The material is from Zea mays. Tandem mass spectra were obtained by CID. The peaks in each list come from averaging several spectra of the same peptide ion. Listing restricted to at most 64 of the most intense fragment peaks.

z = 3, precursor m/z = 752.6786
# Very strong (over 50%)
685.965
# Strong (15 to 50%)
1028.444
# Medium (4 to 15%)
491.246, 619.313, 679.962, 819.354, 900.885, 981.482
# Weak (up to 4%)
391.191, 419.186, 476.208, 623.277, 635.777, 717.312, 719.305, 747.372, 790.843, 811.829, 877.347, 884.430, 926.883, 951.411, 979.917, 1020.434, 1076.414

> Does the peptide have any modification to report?
Yes, this peptide has carbamidomethylation on C10.

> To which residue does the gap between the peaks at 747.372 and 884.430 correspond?
The separation is 137.058, consistent with histidine (H) at residue mass 137.059.

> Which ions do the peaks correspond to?
y8 (747.37); y9 +H (884.43); y10 +P (981.48); y12^2+ +C(cam)E (635.78); y13^2+ +Y (717.31); y14^2+ +F (790.84); y16^2+ +YG (900.89); y17^2+ +T (951.41); y18^2+ +G (979.92); y19^2+ +P (1028.44); y19^3+ (685.97); b14^2+ (819.35); internal PGTY (419.19); internal PGTYG (476.21); internal PGTYGF (623.28)

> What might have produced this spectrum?
TVPGTYGFYC(cam)EPHQGAGMVGK
ID confidence: secure, 99%
Also possible: none in contention